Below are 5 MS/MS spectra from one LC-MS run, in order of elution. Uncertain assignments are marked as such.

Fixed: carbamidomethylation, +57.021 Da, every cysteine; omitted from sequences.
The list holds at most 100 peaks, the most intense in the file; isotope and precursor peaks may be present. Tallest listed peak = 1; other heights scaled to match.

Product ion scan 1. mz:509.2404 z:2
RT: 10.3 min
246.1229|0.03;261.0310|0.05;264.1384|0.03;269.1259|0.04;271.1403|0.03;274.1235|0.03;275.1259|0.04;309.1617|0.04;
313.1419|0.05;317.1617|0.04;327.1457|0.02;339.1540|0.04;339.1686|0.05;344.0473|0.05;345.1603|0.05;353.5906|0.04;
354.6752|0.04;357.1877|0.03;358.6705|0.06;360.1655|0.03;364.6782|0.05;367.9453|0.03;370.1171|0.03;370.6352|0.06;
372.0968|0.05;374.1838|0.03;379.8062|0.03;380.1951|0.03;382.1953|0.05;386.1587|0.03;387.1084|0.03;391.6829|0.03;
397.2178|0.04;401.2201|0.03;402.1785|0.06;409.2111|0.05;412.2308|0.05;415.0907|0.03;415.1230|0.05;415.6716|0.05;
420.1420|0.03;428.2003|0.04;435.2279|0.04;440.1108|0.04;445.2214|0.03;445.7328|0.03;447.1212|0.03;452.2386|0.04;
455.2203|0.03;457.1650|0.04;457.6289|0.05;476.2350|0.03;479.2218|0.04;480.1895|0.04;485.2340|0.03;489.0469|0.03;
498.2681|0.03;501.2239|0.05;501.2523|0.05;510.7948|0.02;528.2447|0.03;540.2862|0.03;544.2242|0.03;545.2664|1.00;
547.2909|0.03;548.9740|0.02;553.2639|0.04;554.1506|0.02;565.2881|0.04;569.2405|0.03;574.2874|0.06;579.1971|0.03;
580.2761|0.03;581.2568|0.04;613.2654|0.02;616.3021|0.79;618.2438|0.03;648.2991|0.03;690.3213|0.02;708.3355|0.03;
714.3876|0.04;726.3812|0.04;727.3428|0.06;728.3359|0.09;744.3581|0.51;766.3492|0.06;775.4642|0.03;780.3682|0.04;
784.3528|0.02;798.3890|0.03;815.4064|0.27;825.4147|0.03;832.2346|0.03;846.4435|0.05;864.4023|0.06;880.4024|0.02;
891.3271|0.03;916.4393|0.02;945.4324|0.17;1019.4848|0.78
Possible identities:
* AMAQAPSGER, probability 90%
Elemental formula: C40H68N14O15S
Protein match: Oxidoreductase (CCNA_01834, A0A0H3C977)
Protein positions: 93-102
Order taken from the database: A1-M2, P6-R10
Annotation:
ion	m/z
a3	246.1229
AQA internal	271.1403
b3	274.1235
a4	374.1838
b4	402.1785
y5-NH3	528.2447
y5	545.2664
y6	616.3021
y7-NH3	727.3428
y7	744.3581
y8	815.4064

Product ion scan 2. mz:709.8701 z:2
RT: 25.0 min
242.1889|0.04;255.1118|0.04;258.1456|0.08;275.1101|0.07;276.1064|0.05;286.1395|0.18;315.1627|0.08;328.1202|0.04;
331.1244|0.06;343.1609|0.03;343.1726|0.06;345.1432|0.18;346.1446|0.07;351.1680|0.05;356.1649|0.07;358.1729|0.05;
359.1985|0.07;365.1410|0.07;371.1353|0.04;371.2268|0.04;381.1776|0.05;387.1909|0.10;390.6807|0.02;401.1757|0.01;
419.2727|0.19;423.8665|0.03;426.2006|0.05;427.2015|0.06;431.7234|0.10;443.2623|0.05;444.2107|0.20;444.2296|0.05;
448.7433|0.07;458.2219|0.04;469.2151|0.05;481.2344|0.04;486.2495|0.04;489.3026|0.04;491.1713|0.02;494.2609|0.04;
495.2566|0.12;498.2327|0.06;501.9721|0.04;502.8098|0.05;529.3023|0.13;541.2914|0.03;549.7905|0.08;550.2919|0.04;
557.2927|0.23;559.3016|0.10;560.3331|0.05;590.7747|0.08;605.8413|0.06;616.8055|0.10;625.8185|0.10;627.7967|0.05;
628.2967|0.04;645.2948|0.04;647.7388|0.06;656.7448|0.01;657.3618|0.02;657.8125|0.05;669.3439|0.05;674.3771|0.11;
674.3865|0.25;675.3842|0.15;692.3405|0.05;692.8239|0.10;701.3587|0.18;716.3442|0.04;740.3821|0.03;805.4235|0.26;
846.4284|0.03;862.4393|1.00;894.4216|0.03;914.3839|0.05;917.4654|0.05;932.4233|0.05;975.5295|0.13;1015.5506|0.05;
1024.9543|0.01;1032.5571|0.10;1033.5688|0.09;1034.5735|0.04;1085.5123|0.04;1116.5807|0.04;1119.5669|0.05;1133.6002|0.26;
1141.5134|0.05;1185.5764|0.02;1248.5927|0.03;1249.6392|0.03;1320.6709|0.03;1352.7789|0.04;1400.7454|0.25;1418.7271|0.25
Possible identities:
* VADTGIGMNAATVAK, probability 99%
Elemental formula: C59H103N17O21S
Protein match: histidine kinase (CCNA_03171, A0A0H3CCG2)
Protein positions: 621-635
Order taken from the database: V1-D3, A11-K15
Annotation:
ion	m/z
a3	258.1456
b3	286.1395
ADTG internal	345.1432
ADTG internal iso1	346.1446
NAAT internal	358.1729
b4	387.1909
b5-H2O	426.2006
y9^2	431.7234
b5	444.2107
y5	489.3026
b6	557.2927
y6	560.3331
y7-NH3	657.3618
y7	674.3865
y7 iso1	675.3842
precursor-NH3^2	701.3587
y8	805.4235
y9	862.4393
y10	975.5295
y11	1032.5571
y11 iso1	1033.5688
y11 iso2	1034.5735
b12-NH3	1085.5123
y12-NH3	1116.5807
y12	1133.6002
precursor	1418.7271

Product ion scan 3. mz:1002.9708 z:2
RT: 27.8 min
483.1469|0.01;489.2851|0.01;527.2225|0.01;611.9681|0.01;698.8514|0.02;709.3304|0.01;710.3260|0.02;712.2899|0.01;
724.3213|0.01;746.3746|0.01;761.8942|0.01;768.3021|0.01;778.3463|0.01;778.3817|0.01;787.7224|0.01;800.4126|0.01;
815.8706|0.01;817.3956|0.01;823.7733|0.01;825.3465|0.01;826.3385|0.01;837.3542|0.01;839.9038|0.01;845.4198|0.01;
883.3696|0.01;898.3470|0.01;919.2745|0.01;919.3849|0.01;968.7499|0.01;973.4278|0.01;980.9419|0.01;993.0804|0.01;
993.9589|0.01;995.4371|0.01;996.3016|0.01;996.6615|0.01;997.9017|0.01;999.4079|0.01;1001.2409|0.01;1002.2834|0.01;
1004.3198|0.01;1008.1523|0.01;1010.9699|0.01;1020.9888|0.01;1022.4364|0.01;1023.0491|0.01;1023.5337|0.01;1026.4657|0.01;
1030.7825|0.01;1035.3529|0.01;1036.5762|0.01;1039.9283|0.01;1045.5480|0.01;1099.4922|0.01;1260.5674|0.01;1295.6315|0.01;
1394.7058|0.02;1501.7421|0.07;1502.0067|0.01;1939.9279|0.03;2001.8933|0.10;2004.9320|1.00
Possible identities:
* YDM(+15.99)GKVDGTLYGAELGGSR, probability 60%
* none of these, probability 40%
Annotation:
ion	m/z
b4	483.1469
y5	489.2851
b6	710.3260
y8	746.3746
y15^2	761.8942
b7	825.3465
precursor-H2O^2	993.9589
y13	1295.6315
y14	1394.7058
precursor	2004.9320

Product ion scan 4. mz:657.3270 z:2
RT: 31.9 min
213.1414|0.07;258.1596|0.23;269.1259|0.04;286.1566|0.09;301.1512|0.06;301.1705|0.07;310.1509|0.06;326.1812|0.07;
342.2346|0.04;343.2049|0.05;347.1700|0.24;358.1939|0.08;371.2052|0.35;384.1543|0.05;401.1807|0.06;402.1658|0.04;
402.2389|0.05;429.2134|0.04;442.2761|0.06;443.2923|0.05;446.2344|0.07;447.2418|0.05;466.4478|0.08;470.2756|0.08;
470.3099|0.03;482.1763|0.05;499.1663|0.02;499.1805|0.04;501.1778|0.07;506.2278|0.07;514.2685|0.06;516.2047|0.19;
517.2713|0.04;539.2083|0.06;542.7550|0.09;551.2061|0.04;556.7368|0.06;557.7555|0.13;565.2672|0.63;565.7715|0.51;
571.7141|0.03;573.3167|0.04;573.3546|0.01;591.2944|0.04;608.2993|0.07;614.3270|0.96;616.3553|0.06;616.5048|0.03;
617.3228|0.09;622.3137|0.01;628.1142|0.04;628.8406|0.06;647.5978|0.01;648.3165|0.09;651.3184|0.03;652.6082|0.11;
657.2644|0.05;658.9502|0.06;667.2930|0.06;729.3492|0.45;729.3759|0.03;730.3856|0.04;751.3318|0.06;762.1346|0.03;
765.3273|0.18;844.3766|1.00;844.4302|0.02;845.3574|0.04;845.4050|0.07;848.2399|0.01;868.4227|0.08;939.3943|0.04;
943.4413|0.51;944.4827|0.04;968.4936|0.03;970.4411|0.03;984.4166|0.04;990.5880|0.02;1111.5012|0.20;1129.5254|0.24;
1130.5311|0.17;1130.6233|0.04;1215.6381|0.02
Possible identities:
* AIWVDDPAVGDR, probability 99%
Elemental formula: C58H88N16O19
Protein match: Endoglucanase H (CCNA_02137, A0A0H3C9N9)
Protein positions: 289-300
Order taken from the database: A1-I2, G10-R12
Annotation:
ion	m/z
WV-CO internal	258.1596
WV internal	286.1566
y3	347.1700
b3	371.2052
WVD internal	401.1807
y4-NH3	429.2134
y4	446.2344
b4	470.2756
IWVD internal	514.2685
WVDD internal	516.2047
y5	517.2713
y10^2	565.2672
y10^2 iso1	565.7715
y6	614.3270
precursor-H2O^2	648.3165
y7	729.3492
y8	844.3766
b8	868.4227
y9	943.4413
y10-H2O	1111.5012
y10	1129.5254
y10 iso1	1130.5311

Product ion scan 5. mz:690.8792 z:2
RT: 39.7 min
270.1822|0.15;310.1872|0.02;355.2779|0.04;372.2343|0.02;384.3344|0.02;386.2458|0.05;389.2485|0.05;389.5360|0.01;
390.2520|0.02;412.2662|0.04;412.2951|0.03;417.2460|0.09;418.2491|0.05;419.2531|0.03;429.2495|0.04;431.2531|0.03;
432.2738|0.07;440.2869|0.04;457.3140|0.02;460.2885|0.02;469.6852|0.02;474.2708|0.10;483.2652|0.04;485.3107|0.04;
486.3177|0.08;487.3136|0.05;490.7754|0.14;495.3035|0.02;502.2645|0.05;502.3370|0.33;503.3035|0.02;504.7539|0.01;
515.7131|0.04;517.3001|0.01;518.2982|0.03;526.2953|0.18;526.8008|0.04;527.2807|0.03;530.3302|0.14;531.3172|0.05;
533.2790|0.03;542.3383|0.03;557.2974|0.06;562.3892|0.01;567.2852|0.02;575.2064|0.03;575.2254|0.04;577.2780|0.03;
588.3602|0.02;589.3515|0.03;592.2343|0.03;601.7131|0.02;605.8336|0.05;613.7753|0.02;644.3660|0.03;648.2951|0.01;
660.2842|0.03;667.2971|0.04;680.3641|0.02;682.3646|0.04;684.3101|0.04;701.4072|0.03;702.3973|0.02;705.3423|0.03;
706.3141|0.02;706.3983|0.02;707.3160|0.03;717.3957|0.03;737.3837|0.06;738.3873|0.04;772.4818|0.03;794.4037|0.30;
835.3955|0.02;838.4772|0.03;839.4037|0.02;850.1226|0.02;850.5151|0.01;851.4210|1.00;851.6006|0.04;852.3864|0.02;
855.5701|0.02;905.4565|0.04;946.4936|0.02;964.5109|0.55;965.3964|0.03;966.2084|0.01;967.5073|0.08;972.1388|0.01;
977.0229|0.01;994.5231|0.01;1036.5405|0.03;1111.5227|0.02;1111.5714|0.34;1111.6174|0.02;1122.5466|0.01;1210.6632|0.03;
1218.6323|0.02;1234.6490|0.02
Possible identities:
* LGVFLGGGYQELK, probability 99%
Elemental formula: C65H101N15O18
Protein match: TonB-dependent receptor (CCNA_00573, A0A0H3C423)
Protein positions: 249-261
Order taken from the database: L1-G2, Q10-L12
Annotation:
ion	m/z
b3	270.1822
b4	417.2460
b4 iso1	418.2491
b4 iso2	419.2531
a5	502.3370
y4	517.3001
b5	530.3302
y11^2	605.8336
b7	644.3660
y5	680.3641
precursor-NH3^2	682.3646
b8	701.4072
y6	737.3837
y6 iso1	738.3873
y7	794.4037
y8	851.4210
y9-H2O	946.4936
y9	964.5109
y10	1111.5714
y11	1210.6632
b12	1234.6490

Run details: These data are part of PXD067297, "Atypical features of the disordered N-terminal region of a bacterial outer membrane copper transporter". Sample species: Caulobacter vibrioides NA1000. Caulobacter vibrioides strains with mutated or truncated PcoB (outer membrane copper transporter) and PcoA were compared by proteomics of periplasmic/outer membrane fractions. The study asks how the PcoB N-terminal domain affects PcoA and PcoB abundance and stability. Conditions of this sample: strain: NA1000; medium: PYE. Enzyme used for proteolysis: trypsin. Instrument = timsTOF Pro.